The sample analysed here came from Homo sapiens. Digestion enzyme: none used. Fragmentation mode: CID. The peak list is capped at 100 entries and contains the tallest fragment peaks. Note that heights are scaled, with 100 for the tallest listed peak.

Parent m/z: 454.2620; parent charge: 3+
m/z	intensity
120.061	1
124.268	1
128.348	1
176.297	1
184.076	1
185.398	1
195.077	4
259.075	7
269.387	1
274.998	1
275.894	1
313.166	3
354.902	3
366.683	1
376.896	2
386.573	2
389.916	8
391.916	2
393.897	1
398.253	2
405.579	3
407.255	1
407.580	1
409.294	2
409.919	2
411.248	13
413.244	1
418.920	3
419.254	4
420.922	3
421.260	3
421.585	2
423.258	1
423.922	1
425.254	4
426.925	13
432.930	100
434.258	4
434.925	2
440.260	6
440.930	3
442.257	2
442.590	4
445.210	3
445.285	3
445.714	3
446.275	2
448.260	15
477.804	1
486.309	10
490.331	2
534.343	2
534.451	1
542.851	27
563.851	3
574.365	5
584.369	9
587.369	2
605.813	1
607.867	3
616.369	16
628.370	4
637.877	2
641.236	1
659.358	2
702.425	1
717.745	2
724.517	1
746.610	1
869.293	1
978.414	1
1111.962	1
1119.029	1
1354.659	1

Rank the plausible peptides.
  (+42.01)-SM(+15.99)LRLQKRLAS [high, 99%]

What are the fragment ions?
432.930 → prec-CH4SO+++
542.851 → y9++
616.369 → y10++
448.260 → prec-H2O+++
411.248 → y10+++
486.309 → y8++
584.369 → y10-CH4SO++
259.075 → b2-H2O
574.365 → y5
628.370 → b10++
534.343 → y9-NH3++
659.358 → b5
446.275 → y4
398.253 → internal RLQ
702.425 → y6